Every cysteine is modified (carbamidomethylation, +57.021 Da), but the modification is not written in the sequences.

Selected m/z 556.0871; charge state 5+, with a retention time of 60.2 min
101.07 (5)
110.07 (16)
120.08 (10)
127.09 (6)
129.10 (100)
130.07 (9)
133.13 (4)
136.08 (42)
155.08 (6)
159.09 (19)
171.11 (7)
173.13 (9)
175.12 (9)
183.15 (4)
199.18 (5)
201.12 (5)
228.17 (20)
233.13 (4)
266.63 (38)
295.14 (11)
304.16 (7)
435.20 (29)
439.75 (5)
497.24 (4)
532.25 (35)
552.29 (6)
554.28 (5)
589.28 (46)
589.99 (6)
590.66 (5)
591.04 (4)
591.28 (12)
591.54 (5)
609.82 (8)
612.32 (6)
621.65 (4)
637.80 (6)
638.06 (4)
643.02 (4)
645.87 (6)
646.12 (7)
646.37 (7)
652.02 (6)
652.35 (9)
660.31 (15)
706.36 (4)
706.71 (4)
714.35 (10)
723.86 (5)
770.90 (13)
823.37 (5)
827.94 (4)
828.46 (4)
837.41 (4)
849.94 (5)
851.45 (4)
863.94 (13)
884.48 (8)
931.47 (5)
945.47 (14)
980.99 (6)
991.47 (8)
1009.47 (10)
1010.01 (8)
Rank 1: VKPYVHGPPQDLSVHLWYAGPMER
P(correct): 99%
PTMs: none | Elemental formula: C129H190N34O33S | Error: +1.3 ppm | Bond coverage: 13 of 23 | Source protein: Proto-oncogene vav (VAV1, P15498) | Position in protein: 655-678 | Protein's organism: Homo sapiens | Measured neutral mass: 2775.399 Da | Order not fixed by the main ion series: V1-K2, P3-P8, P9-Q10, L12-H15
Fragment annotation:
mz,ion
101.07,immonium Q
110.07,immonium H
127.09,internal-GP-CO
136.08,immonium Y
155.08,internal-GP
159.09,immonium W
173.13,internal-LS-CO
175.12,y1
201.12,internal-LS
228.17,b2
266.63,y4(2+)
295.14,y5(2+)
304.16,y2
435.20,y3
439.75,b8(2+)
532.25,y4
552.29,b10(2+)
554.28,internal-PYVHG
589.28,y5
589.99,b16(3+)
609.82,b11(2+)
652.02,b17(3+)
652.35,b17(3+)+i
660.31,y6
706.36,b18(3+)
714.35,y12-H2O(2+)
770.90,y13-H2O(2+)
823.37,y7
827.94,b15(2+)
837.41,y14(2+)
884.48,b16(2+)

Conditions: Derived from Homo sapiens. The enzyme used for digestion was trypsin. The data were collected using HCD fragmentation.